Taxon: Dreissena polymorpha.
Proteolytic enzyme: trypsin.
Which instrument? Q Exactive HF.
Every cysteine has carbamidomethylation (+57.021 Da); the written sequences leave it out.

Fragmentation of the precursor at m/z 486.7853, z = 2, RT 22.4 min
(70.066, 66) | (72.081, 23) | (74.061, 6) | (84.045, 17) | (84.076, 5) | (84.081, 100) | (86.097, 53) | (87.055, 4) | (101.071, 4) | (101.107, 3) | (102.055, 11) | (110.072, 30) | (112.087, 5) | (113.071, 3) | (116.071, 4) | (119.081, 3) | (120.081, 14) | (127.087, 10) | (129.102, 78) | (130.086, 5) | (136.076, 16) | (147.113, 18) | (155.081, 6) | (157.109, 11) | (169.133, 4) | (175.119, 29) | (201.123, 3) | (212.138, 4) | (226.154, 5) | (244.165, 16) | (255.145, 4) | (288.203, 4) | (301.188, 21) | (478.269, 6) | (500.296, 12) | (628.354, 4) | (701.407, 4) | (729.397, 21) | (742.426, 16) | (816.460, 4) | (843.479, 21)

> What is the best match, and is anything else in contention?
RPVFATGPK
Estimated confidence: firm

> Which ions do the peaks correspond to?
immonium P 70.07
immonium V 72.08
immonium T 74.06
immonium K-NH3 84.08
immonium K 101.11
immonium R-NH3 112.09
immonium F 120.08
y1-H2O 129.10
y1-NH3 130.09
y1 147.11
y2-H2O 226.15
y2 244.17
y3 301.19
precursor-NH3++ 478.27
b4 500.30
a7 701.41
b7 729.40
y8 816.46